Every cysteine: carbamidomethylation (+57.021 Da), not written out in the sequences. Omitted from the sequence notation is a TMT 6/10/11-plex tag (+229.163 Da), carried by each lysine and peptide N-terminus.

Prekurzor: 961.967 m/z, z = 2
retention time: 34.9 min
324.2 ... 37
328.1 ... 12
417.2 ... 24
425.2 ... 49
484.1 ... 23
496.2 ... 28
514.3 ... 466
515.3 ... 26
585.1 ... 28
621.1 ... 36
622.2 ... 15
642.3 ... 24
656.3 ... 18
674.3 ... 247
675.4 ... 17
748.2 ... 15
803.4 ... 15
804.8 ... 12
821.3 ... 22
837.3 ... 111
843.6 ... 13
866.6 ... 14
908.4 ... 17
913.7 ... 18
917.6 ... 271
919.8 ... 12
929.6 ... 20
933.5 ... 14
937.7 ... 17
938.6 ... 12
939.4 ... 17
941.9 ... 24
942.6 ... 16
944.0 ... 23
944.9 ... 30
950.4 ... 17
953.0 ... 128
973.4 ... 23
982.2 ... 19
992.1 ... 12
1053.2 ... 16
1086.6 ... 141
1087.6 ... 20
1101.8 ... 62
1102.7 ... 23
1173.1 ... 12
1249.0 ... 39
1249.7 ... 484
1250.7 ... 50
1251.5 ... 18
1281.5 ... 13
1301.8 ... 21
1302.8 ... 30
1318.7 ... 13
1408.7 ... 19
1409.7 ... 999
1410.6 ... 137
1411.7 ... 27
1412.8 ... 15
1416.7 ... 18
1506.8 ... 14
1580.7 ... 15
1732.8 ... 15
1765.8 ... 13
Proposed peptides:
1. EGILSDEIYCPPETA [secure]
Modifications: only the fixed ones | Share of listed intensity explained: 71% | Backbone bonds with an ion: 7 of 14 | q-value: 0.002 | Taxon: Homo sapiens | Measured neutral mass: 1921.919 Da | Residues the ladder does not order: E1-L4, S5-E7, P12-E13, T14-A15
Peak assignments: 1409.7 b10; 1249.7 b9; 514.3 y5; 674.3 y6; 1086.6 b8; 1410.6 b10 iso1; 953.0 precursor-H2O++; 837.3 y7; 1250.7 b9 iso1; 496.2 y5-H2O; 515.3 y5 iso1; 642.3 b4; 417.2 y4; 973.4 b7; 1087.6 b8 iso1; 675.4 y6 iso1; 1732.8 b13; 1506.8 b11

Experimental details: The sample is from Homo sapiens. Conditions of this sample: material: cell line lysate. Protease for the digest: trypsin. Acquired on Orbitrap Fusion with CID. MS2 resolution: low (0.5 m/z tolerance).